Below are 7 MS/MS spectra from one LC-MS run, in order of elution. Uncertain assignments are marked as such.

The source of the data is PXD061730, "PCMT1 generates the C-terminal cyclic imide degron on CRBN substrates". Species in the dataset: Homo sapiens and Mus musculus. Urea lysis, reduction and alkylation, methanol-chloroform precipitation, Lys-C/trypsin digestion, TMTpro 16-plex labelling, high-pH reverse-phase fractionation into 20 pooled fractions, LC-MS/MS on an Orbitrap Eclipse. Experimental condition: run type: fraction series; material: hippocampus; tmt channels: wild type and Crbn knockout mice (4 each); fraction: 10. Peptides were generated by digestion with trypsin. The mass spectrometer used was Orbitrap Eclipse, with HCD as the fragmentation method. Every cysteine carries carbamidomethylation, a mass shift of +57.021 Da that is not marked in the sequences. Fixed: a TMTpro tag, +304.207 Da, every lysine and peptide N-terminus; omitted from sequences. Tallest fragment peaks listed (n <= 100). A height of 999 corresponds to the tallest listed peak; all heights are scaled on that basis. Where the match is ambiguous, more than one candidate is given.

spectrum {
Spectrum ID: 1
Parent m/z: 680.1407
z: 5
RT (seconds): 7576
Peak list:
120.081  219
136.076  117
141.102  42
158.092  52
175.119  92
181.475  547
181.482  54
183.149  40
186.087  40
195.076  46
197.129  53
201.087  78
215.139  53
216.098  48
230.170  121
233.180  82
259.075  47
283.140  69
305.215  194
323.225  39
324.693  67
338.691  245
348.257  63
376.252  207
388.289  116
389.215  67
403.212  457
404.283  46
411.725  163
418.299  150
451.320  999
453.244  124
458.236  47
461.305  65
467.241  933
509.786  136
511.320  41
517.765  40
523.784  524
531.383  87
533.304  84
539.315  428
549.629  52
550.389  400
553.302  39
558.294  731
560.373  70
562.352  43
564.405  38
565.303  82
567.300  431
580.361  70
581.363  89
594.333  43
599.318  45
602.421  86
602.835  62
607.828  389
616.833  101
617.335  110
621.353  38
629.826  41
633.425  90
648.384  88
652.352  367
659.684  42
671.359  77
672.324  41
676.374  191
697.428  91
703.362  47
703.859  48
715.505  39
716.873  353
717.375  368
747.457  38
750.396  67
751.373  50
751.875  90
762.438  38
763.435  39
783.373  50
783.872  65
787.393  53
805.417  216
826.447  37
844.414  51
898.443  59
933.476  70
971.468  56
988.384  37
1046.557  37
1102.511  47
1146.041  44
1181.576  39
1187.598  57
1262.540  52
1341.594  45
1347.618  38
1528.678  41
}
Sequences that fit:
- AYHEQLSVAEITNACFEPANQM[+15.9949]VK with a sodium ion in place of a proton (+21.982 Da); the site is not settled [0.90]
Fragment annotation: 120.081 Imm-F, 136.076 Imm-Y, 158.092 internal NA-CO, 186.087 internal NA, 197.129 internal IT-H2O, 201.087 internal AE, 215.139 internal IT, 216.098 internal TN, 283.140 internal PAN, 305.215 intact tag, 338.691 b(3)²⁺, 348.257 a(1), 376.252 b(1), 403.212 b(4)²⁺, 451.320 y(1), 458.236 b(5)-H2O²⁺, 467.241 b(5)²⁺, 511.320 a(2), 523.784 b(6)²⁺, 539.315 b(2), 550.389 y(2), 558.294 b(7)-H2O²⁺, 567.300 b(7)²⁺, 607.828 b(8)-H2O²⁺, 616.833 b(8)²⁺, 617.335 b(8)²⁺ M+1, 629.826 y(8)²⁺, 633.425 y(3)-CH4SO, 648.384 a(3), 652.352 b(9)²⁺, 671.359 y(9)-CH4SO²⁺, 676.374 b(3), 697.428 y(3), 703.362 y(9)²⁺, 703.859 y(9)²⁺ M+1, 716.873 b(10)²⁺, 717.375 b(10)²⁺ M+1, 751.373 y(10)-CH4SO²⁺, 751.875 y(10)-CH4SO²⁺ M+1, 783.373 y(10)²⁺, 783.872 y(10)²⁺ M+1, 805.417 b(4), 933.476 b(5), 1046.557 b(6)

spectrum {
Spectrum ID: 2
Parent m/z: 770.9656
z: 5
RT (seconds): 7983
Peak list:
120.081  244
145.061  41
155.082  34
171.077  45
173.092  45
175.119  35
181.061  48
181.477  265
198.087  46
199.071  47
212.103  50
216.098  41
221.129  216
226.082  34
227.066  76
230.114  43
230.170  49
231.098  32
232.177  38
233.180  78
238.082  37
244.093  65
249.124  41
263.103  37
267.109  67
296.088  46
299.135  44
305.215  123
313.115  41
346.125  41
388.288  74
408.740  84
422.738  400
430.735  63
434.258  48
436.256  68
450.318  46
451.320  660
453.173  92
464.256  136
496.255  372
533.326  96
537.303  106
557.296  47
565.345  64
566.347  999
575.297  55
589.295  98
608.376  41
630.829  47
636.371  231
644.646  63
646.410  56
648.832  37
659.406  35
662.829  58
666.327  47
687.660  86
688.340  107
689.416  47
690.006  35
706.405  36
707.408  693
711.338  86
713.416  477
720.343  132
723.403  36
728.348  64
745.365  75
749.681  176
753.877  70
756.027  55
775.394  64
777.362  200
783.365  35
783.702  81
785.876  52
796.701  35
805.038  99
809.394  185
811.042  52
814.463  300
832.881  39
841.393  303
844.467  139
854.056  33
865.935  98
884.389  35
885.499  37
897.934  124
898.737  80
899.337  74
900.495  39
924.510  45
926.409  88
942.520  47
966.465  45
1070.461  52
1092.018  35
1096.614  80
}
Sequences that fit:
- MTVAHM[+15.9949]WFDNQIHEADTTEDQSGATFDK at M+1 [0.95]
Fragment annotation: 120.081 Imm-F, 145.061 internal SG, 155.082 internal AT-H2O, 173.092 internal AT, 198.087 internal QS-H2O, 212.103 internal GAT-H2O, 216.098 internal QS, 221.129 internal TF-CO, 230.114 internal GAT, 231.098 internal TE, 244.093 internal DQ, 249.124 internal TF, 263.103 internal FD, 267.109 internal HE, 305.215 intact tag, 346.125 internal TED, 422.738 b(5)²⁺, 436.256 b(1), 451.320 y(1), 453.173 internal HEAD, 496.255 b(6)²⁺, 537.303 b(2), 566.347 y(2), 589.295 b(7)²⁺, 608.376 a(3), 636.371 b(3), 644.646 b(13)³⁺, 662.829 b(8)²⁺, 687.660 b(14)³⁺, 707.408 b(4), 711.338 b(15)³⁺, 713.416 y(3), 720.343 b(9)²⁺, 749.681 b(16)³⁺, 777.362 b(10)²⁺, 783.365 b(17)³⁺, 783.702 b(17)³⁺ M+1, 814.463 y(4), 832.881 b(11)-NH3²⁺, 841.393 b(11)²⁺, 844.467 b(5), 885.499 y(5), 897.934 b(12)²⁺, 924.510 y(6)-H2O, 942.520 y(6), 966.465 b(13)²⁺

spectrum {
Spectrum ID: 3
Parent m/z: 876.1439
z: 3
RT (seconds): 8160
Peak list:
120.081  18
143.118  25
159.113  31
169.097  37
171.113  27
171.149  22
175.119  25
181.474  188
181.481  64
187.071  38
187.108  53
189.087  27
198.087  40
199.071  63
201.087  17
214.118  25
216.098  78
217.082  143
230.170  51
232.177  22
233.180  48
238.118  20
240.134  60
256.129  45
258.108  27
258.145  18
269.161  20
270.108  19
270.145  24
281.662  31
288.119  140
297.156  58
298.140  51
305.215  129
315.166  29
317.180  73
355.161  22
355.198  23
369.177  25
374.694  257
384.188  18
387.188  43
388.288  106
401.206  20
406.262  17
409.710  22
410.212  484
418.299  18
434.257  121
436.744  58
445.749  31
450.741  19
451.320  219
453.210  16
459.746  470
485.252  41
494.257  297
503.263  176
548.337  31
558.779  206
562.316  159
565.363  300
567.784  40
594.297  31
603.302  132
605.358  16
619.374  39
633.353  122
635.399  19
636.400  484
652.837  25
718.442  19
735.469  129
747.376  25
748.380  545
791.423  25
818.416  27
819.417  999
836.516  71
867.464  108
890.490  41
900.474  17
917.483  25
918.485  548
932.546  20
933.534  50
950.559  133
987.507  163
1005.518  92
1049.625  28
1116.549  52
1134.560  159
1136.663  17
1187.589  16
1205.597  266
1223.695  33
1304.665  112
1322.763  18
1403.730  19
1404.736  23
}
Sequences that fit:
- EQAN[+0.9840]AVSEAVVSSVNTVANK [0.99]
Fragment annotation: 143.118 internal AV-CO, 159.113 internal VS-CO, 169.097 internal VS-H2O, 171.113 internal AV, 187.071 internal AN[+0.9840], 187.108 internal VS, 189.087 internal SE-CO, 198.087 internal NT-H2O, 199.071 internal SE-H2O, 201.087 internal EA, 214.118 internal VN, 216.098 internal NT, 217.082 internal SE, 240.134 internal AVS-H2O, 258.108 internal AN[+0.9840]A, 258.145 internal AVS, 270.108 internal SEA-H2O, 288.119 internal SEA, 297.156 internal VNT-H2O, 305.215 intact tag, 315.166 internal VNT, 387.188 internal AVSE, 406.262 a(1), 434.257 b(1), 451.320 y(1), 548.337 y(2)-NH3, 562.316 b(2), 565.363 y(2), 605.358 a(3), 619.374 y(3)-NH3, 633.353 b(3), 636.400 y(3), 718.442 y(4)-NH3, 735.469 y(4), 748.380 b(4), 791.423 a(5), 819.417 b(5), 836.516 y(5), 890.490 a(6), 900.474 b(6)-H2O, 918.485 b(6), 932.546 y(6)-H2O, 933.534 y(6)-NH3, 950.559 y(6), 987.507 b(7)-H2O, 1005.518 b(7), 1049.625 y(7), 1116.549 b(8)-H2O, 1134.560 b(8), 1136.663 y(8), 1187.589 b(9)-H2O, 1205.597 b(9), 1223.695 y(9), 1304.665 b(10), 1322.763 y(10), 1403.730 b(11), 1404.736 b(11) M+1

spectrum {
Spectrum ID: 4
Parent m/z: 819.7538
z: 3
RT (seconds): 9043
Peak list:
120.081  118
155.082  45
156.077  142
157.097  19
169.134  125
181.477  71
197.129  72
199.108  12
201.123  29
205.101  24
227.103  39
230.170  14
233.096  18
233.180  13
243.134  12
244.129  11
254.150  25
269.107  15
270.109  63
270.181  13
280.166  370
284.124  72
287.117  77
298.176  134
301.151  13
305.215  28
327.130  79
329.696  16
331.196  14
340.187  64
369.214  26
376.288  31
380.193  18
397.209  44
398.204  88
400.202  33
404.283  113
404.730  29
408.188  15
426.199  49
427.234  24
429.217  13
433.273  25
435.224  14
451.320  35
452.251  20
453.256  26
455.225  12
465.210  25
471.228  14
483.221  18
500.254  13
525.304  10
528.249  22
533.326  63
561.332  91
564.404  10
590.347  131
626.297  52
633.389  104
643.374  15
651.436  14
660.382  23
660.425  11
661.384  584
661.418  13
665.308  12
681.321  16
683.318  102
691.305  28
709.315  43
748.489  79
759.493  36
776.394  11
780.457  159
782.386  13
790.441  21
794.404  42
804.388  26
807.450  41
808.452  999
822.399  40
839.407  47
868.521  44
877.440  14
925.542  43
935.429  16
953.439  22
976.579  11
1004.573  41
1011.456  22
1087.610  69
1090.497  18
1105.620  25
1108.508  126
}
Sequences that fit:
- VEGAFPVTMLPGDGVGPELMH [0.99]
Fragment annotation: 120.081 Imm-F, 155.082 internal PG, 156.077 y(1), 157.097 internal GV, 169.134 internal PV-CO, 197.129 internal PV, 199.108 internal PE-CO, 201.123 internal VT, 205.101 internal TM-CO, 227.103 internal PE, 233.096 internal TM, 243.134 internal EL, 254.150 internal VGP, 269.107 y(2)-H2O, 270.109 internal PGD, 280.166 internal PVT-H2O, 284.124 internal GPE, 287.117 y(2), 298.176 internal PVT, 305.215 intact tag, 327.130 internal PGDG, 340.187 internal PEL, 376.288 a(1), 397.209 internal GPEL, 400.202 y(3), 404.283 b(1), 426.199 internal PGDGV, 429.217 internal PVTM, 471.228 internal PELM, 483.221 internal PGDGVG, 533.326 b(2), 590.347 b(3), 626.297 y(5), 633.389 a(4), 643.374 b(4)-H2O, 661.384 b(4), 665.308 y(6)-H2O, 683.318 y(6), 780.457 a(5), 782.386 y(7), 790.441 b(5)-H2O, 808.452 b(5), 839.407 y(8), 976.579 a(7), 1004.573 b(7), 1011.456 y(10), 1087.610 b(8)-H2O, 1090.497 y(11)-H2O, 1105.620 b(8), 1108.508 y(11)

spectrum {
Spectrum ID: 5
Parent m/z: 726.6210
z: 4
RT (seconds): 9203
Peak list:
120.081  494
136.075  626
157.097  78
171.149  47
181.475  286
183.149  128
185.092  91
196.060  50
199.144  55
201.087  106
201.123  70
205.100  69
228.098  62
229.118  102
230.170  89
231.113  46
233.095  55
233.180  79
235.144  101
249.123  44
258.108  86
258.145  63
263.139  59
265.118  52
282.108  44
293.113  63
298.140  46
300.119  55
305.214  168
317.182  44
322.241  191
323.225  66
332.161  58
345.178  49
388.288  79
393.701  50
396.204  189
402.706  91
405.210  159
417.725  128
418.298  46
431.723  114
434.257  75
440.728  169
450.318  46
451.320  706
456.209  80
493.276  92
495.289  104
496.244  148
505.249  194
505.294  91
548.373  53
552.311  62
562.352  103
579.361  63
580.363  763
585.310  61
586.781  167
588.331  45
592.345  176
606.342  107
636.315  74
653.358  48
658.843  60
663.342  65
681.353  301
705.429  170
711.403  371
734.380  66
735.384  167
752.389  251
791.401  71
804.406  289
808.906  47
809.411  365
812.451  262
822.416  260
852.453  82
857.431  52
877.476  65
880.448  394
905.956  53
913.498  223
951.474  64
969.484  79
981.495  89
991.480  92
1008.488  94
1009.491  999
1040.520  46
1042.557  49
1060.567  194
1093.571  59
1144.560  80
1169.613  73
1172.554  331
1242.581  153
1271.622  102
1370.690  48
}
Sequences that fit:
- W[+3.9949]GEAGAEYVVESTGVFTTMEK [0.90]
Fragment annotation: 120.081 Imm-F, 136.075 Imm-Y, 157.097 internal GV, 171.149 internal VV-CO, 199.144 internal VV, 201.087 internal EA, 201.123 internal VE-CO, 205.100 internal TM-CO, 229.118 internal VE, 231.113 internal FT-H2O, 233.095 internal TM, 235.144 internal YV-CO, 249.123 internal FT, 258.108 internal GEA, 258.145 internal TGV, 263.139 internal YV, 265.118 internal EY-CO, 293.113 internal EY, 305.214 intact tag, 345.178 internal STGV, 451.320 y(1), 495.289 b(1), 552.311 b(2), 562.352 y(2)-H2O, 580.363 y(2), 653.358 a(3), 663.342 b(3)-H2O, 681.353 b(3), 711.403 y(3), 734.380 b(4)-H2O, 752.389 b(4), 791.401 b(5)-H2O, 809.411 b(5), 812.451 y(4), 852.453 a(6), 880.448 b(6), 913.498 y(5), 981.495 a(7), 991.480 b(7)-H2O, 1009.491 b(7), 1042.557 y(6)-H2O, 1060.567 y(6), 1144.560 a(8), 1172.554 b(8), 1271.622 b(9), 1370.690 b(10)

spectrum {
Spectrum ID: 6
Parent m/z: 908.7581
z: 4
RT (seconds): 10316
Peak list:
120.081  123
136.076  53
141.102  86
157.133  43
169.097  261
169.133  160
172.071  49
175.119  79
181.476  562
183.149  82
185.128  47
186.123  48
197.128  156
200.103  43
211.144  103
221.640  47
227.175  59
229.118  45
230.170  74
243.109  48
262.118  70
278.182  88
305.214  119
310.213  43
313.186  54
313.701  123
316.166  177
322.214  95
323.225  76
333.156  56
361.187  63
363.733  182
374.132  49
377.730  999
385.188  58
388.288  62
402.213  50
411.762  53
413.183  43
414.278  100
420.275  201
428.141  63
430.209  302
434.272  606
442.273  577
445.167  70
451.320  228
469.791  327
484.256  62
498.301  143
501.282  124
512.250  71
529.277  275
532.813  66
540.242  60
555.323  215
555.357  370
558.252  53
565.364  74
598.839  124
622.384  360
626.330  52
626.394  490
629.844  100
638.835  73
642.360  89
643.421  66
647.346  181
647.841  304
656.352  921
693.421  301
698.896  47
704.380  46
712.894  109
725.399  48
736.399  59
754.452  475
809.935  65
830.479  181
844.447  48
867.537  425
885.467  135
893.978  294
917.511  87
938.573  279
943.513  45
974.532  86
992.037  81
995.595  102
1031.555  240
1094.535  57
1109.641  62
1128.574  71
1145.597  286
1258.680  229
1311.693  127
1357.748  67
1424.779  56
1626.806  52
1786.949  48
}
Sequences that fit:
- HIADLAGNPEVILPVPAFNVINGGSHAGNK at M+2 [0.60]
- HIADLAGNPDLILPVPAFNVINGGSHAGNK at M+2 [0.30]
Fragment annotation under the best match: 120.081 Imm-F, 221.640 b(1)²⁺, 243.109 internal AGN, 278.182 b(2)²⁺, 305.214 intact tag, 310.213 internal LPV, 313.701 b(3)²⁺, 316.166 internal PAF, 333.156 internal AFN, 361.187 internal FNV, 414.278 a(1), 430.209 internal PAFN, 442.273 b(1), 451.320 y(1), 529.277 internal PAFNV, 555.357 b(2), 565.364 y(2), 622.384 y(3), 626.330 internal PVPAFN, 626.394 b(3), 629.844 y(10)²⁺, 642.360 internal PAFNVI, 693.421 y(4), 736.399 y(12)²⁺, 809.935 y(13)²⁺, 830.479 y(5), 885.467 y(15)-NH3²⁺, 893.978 y(15)²⁺, 917.511 y(6), 943.513 y(16)²⁺, 974.532 y(7), 992.037 y(17)²⁺, 1031.555 y(8), 1128.574 y(9)-NH3, 1145.597 y(9), 1258.680 y(10), 1357.748 y(11), 1786.949 y(15)

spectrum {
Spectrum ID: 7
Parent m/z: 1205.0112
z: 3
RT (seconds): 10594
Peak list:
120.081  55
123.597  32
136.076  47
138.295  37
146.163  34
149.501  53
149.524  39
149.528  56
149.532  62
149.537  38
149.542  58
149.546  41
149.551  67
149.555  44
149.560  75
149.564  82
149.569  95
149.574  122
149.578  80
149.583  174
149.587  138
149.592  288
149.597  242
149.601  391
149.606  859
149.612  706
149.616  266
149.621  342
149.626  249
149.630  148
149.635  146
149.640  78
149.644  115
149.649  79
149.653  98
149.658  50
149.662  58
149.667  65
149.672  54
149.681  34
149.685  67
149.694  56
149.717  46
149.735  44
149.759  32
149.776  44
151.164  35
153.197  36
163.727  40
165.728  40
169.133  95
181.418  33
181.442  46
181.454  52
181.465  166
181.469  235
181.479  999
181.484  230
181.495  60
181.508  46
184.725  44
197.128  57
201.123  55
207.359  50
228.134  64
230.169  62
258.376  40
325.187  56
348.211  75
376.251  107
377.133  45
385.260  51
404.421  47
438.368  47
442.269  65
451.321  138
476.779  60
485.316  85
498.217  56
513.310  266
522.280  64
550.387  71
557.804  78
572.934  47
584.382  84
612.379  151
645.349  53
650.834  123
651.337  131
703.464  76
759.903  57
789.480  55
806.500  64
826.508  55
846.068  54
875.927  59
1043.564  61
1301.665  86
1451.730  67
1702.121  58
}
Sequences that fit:
- AHVTLGCAADVQPVQTGLDLLDILQQVK at M+2 [0.90]
Fragment annotation: 348.211 b(4)-H2O²⁺, 376.251 b(1), 442.269 b(6)²⁺, 451.321 y(1), 485.316 a(2), 513.310 b(2), 522.280 b(7)²⁺, 550.387 y(2), 557.804 b(8)²⁺, 584.382 a(3), 612.379 b(3), 650.834 b(10)²⁺, 651.337 b(10)²⁺ M+1, 789.480 y(4)-NH3, 806.500 y(4), 826.508 b(5), 1043.564 b(7)